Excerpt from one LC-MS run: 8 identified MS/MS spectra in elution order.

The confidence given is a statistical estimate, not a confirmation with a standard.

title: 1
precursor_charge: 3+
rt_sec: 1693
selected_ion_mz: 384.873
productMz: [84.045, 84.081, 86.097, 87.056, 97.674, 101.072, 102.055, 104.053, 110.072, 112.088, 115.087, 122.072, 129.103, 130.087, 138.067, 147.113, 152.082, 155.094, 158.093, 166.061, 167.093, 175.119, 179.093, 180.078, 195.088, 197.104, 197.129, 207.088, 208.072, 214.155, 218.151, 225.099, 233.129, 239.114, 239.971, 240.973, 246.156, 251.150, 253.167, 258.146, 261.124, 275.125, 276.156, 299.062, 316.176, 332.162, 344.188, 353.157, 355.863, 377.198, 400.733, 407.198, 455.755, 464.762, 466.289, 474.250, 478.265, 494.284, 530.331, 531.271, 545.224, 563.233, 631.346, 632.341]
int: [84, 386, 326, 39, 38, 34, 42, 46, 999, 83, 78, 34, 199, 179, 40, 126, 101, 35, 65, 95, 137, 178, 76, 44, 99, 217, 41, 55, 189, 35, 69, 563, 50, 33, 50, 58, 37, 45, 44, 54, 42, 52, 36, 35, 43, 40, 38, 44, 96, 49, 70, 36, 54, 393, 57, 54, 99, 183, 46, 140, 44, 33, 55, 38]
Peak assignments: 175.12 is y1 +R, 246.16 is y2 +A, 377.20 is y3 +M, 474.25 is y4 +P, 531.27 is y5 +G, 344.19 is y6^2 +R, 400.73 is y7^2 +L, 464.76 is y8^2 +Q, 355.86 is y9^3 +H, 225.10 is b2 +SH, 353.16 is b3 +Q, 158.09 is y1-NH3, 207.09 is b2-H2O, 197.10 is a2, 84.05 is Imm-Q-NH3, 86.10 is Imm-L/I, 101.07 is Imm-Q, 104.05 is Imm-M, 110.07 is Imm-H, 112.09 is Imm-R-NH3
Ranked matches:
- SHQLRGPMAR - 99%
Molecular formula: C47H81N19O13S | Intensity explained: 52% | Bonds covered: 9 of 9 | Residues whose order the peaks leave open: none

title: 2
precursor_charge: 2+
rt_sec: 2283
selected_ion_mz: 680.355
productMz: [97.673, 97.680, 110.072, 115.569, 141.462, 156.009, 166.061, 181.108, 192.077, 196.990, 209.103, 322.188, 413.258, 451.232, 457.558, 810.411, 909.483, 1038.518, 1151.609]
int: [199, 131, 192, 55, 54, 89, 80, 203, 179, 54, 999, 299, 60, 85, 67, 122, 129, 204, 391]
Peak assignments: 810.41 is y6, 909.48 is y7 +V, 1038.52 is y8 +E, 1151.61 is y9 +L, 209.10 is b2 +AH, 322.19 is b3 +L, 451.23 is b4 +E, 181.11 is a2, 110.07 is Imm-H
Ranked matches:
- AHLEVEYTNRK - 90%
Molecular formula: C59H94N18O19 | Intensity explained: 73% | Bonds covered: 4 of 10 | Residues whose order the peaks leave open: A1-H2, E6-K11

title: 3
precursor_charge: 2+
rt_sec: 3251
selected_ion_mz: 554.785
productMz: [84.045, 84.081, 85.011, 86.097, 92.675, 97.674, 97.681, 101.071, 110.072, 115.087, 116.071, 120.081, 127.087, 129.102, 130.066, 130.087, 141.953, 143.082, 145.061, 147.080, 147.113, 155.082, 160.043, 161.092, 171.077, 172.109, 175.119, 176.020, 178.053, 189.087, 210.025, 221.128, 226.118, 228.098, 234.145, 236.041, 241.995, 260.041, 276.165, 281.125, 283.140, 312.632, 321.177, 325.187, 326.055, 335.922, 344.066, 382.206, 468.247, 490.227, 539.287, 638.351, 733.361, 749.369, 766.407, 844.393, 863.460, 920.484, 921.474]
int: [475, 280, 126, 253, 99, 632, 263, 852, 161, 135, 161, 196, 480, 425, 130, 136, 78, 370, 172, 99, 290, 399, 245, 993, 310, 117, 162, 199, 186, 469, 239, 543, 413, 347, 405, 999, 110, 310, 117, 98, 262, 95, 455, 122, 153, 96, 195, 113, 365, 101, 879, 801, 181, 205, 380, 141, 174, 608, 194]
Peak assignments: 147.11 is y1 +K, 234.15 is y2 +S, 321.18 is y3 +S, 468.25 is y4 +F, 539.29 is y5 +A, 638.35 is y6 +V, 766.41 is y7 +Q, 863.46 is y8 +P, 920.48 is y9 +G, 189.09 is b2 +TS, 129.10 is y1-H2O, 130.09 is y1-NH3, 171.08 is b2-H2O, 228.10 is b3-H2O, 161.09 is a2, 283.14 is internal-GPQ, 325.19 is internal-PQV, 382.21 is internal-GPQV, 84.05 is Imm-Q-NH3, 84.08 is Imm-K-NH3, 101.07 is Imm-Q, 120.08 is Imm-F
Ranked matches:
- TSGPQVAFSSK - 99%
Molecular formula: C48H77N13O17 | Intensity explained: 52% | Bonds covered: 9 of 10 | Residues whose order the peaks leave open: T1-S2

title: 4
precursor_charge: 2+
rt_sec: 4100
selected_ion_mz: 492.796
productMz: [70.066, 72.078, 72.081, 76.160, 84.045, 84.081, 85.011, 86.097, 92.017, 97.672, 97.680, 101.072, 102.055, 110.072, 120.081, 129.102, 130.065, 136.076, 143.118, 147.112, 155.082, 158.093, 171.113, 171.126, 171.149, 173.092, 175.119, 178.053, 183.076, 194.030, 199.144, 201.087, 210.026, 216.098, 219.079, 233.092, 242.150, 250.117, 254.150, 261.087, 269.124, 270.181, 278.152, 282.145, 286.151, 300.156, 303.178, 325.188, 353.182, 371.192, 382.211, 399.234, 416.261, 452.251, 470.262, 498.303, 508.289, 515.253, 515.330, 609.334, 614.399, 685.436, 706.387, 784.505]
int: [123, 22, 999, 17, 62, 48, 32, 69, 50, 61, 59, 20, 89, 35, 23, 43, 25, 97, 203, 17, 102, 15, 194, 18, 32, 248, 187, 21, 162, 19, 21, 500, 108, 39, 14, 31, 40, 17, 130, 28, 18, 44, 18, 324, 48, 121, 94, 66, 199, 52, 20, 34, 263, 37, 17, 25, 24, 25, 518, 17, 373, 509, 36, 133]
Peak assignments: 175.12 is y1 +R, 303.18 is y2 +Q, 416.26 is y3 +L, 515.33 is y4 +V, 614.40 is y5 +V, 685.44 is y6 +A, 784.51 is y7 +V, 201.09 is b2 +EA, 300.16 is b3 +V, 371.19 is b4 +A, 470.26 is b5 +V, 158.09 is y1-NH3, 286.15 is y2-NH3, 399.23 is y3-NH3, 498.30 is y4-NH3, 183.08 is b2-H2O, 282.15 is b3-H2O, 353.18 is b4-H2O, 452.25 is b5-H2O, 102.06 is a1, 173.09 is a2, 143.12 is internal-AV-CO, 171.11 is internal-AV, 171.15 is internal-VV-CO, 199.14 is internal-VV, 242.15 is internal-LQ, 270.18 is internal-VAV, 72.08 is Imm-V, 84.05 is Imm-E-H2O, 86.10 is Imm-L/I, 101.07 is Imm-Q
Ranked matches:
- EAVAVVLQR - 99%
Molecular formula: C43H77N13O13 | Intensity explained: 80% | Bonds covered: 7 of 8 | Residues whose order the peaks leave open: E1-A2

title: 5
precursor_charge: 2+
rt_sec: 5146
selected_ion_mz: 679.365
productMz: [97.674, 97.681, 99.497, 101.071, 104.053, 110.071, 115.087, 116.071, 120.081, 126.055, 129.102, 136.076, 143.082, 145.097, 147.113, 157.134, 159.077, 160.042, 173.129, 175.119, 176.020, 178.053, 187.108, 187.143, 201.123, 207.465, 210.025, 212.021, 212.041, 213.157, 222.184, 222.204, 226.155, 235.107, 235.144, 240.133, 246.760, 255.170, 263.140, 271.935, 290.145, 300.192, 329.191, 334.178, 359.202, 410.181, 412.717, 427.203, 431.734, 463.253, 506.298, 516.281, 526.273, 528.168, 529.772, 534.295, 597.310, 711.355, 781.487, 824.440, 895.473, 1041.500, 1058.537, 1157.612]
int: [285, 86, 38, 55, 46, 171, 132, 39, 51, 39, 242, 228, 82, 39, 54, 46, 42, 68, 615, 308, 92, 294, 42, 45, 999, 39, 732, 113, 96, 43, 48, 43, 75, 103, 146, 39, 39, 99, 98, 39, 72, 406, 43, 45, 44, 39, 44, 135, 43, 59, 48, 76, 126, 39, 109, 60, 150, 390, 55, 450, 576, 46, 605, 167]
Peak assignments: 175.12 is y1 +R, 290.15 is y2 +D, 427.20 is y3 +H, 526.27 is y4 +V, 597.31 is y5 +A, 711.36 is y6 +N, 824.44 is y7 +L, 412.72 is y7^2, 895.47 is y8 +A, 1058.54 is y9 +Y, 529.77 is y9^2, 1157.61 is y10 +V, 201.12 is b2 +SL, 300.19 is b3 +V, 463.25 is b4 +Y, 534.30 is b5 +A, 410.18 is y3-NH3, 1041.50 is y9-NH3, 516.28 is b5-H2O, 173.13 is a2, 506.30 is a5, 235.11 is internal-YA, 235.14 is internal-VY-CO, 263.14 is internal-VY, 334.18 is internal-VYA, 110.07 is Imm-H, 136.08 is Imm-Y
Ranked matches:
- SLVYALNAVHDR - 99%
Molecular formula: C60H96N18O18 | Intensity explained: 65% | Bonds covered: 10 of 11 | Residues whose order the peaks leave open: S1-L2

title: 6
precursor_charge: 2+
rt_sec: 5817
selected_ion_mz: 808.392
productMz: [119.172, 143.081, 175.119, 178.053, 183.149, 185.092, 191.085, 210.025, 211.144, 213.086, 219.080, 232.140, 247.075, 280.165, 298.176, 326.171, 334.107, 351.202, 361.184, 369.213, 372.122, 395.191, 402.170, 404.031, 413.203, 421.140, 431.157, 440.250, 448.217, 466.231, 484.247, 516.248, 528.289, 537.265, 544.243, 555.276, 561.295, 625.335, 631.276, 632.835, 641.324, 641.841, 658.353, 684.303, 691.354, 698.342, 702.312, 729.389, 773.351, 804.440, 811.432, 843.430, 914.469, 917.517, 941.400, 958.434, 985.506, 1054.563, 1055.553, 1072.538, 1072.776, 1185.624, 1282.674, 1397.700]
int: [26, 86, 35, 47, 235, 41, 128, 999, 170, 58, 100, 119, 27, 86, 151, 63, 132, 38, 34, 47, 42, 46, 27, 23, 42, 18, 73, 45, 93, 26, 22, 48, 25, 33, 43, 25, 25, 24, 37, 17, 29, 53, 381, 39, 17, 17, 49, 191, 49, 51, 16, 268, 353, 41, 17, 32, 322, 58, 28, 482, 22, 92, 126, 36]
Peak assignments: 175.12 is y1 +R, 232.14 is y2 +G, 361.18 is y3 +E, 448.22 is y4 +S, 561.30 is y5 +I, 658.35 is y6 +P, 729.39 is y7 +A, 843.43 is y8 +N, 914.47 is y9 +A, 985.51 is y10 +A, 1072.54 is y11 +S, 1185.62 is y12 +L, 1282.67 is y13 +P, 641.84 is y13^2, 1397.70 is y14 +D, 219.08 is b2 +SM, 334.11 is b3 +D, 431.16 is b4 +P, 544.24 is b5 +L, 631.28 is b6 +S, 702.31 is b7 +A, 773.35 is b8 +A, 958.43 is b10 +NA, 641.32 is y6-NH3, 484.25 is y10-H2O^2, 632.84 is y13-H2O^2, 684.30 is b7-H2O, 941.40 is b10-NH3, 191.09 is a2, 516.25 is a5, 143.08 is internal-AA, 183.15 is internal-PL-CO, 185.09 is internal-DP-CO, 211.14 is internal-PL, 213.09 is internal-DP, 247.08 is internal-MD, 280.17 is internal-PLS-H2O, 298.18 is internal-PLS, 326.17 is internal-DPL, 369.21 is internal-PLSA, 413.20 is internal-DPLS, 440.25 is internal-PLSAA
Ranked matches:
- SMDPLSAANAPISEGR - 99%
Molecular formula: C66H110N20O25S | Intensity explained: 73% | Bonds covered: 14 of 15 | Residues whose order the peaks leave open: S1-M2

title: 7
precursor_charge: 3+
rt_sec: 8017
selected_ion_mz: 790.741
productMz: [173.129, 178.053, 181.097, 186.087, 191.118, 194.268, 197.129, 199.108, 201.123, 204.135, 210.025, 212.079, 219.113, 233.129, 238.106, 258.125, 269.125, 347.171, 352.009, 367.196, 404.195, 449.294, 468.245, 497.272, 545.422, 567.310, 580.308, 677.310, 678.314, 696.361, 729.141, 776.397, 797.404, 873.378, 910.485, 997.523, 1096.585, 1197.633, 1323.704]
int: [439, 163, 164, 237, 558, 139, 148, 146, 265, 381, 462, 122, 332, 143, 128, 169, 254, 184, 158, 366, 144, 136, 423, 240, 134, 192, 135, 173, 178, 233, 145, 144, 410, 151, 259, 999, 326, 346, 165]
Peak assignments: 204.14 is y2 +GK, 367.20 is y3 +Y, 468.25 is y4 +T, 567.31 is y5 +V, 696.36 is y6 +E, 797.40 is y7 +T, 910.49 is y8 +L, 997.52 is y9 +S, 1096.59 is y10 +V, 1197.63 is y11 +T, 219.11 is b2 +AF, 347.17 is b3 +Q, 404.20 is b4 +G, 677.31 is b6 +C[Carbamidomethyl]L, 191.12 is a2, 173.13 is internal-TV-CO, 181.10 is internal-PT-H2O, 186.09 is internal-QG, 199.11 is internal-PT, 201.12 is internal-TV, 497.27 is internal-PTIGQ
Ranked matches:
- AFQGC[Carbamidomethyl]LPTIGQTVSLTEVTYGK - 99%
Molecular formula: C105H168N26O34S | Intensity explained: 69% | Bonds covered: 14 of 21 | Residues whose order the peaks leave open: A1-F2, C5-L6, P7-Q11, G21-K22

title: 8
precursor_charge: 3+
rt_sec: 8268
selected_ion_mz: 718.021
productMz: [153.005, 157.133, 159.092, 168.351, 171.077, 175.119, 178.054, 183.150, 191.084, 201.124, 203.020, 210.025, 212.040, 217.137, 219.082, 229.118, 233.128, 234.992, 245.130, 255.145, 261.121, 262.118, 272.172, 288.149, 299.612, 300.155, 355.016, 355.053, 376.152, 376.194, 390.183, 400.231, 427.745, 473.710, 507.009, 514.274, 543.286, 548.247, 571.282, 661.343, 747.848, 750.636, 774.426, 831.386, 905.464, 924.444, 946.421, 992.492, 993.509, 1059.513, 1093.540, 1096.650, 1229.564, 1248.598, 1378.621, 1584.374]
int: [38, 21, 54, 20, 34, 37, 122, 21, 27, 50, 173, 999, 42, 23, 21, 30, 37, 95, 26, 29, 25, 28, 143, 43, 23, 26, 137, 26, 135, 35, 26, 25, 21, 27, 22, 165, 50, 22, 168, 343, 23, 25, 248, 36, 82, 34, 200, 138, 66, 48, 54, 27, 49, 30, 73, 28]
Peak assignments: 175.12 is y1 +R, 272.17 is y2 +P, 400.23 is y3 +Q, 514.27 is y4 +N, 661.34 is y5 +F, 774.43 is y6 +I, 905.46 is y7 +M, 992.49 is y8 +S, 1093.54 is y9 +T, 288.15 is b2 +RM, 571.28 is b4 +PW, 831.39 is b6 +PY, 946.42 is b7 +D, 473.71 is b7^2, 1059.51 is b8 +L, 1378.62 is b11 +TSM, 255.15 is y2-NH3, 924.44 is y15-NH3^2, 1229.56 is b10-H2O, 543.29 is a4, 201.12 is internal-DL-CO, 217.14 is internal-MI-CO, 229.12 is internal-DL, 233.13 is internal-PY-CO, 245.13 is internal-MI, 261.12 is internal-PY, 262.12 is internal-FN, 376.15 is internal-PYD, 159.09 is Imm-W
Ranked matches:
- RMPWPYDLTSMIFNQPR - 99%
Molecular formula: C98H146N26O25S2 | Intensity explained: 53% | Bonds covered: 13 of 16 | Residues whose order the peaks leave open: R1-M2, P3-W4, P5-Y6

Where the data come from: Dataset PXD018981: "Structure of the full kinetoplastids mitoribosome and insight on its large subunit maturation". The study covers Leishmania tarentolae and Trypanosoma cruzi cruzi. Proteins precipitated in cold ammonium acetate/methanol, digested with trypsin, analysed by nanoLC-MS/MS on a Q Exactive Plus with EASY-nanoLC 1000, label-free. Protease for the digest: trypsin. Fragmentation technique: HCD.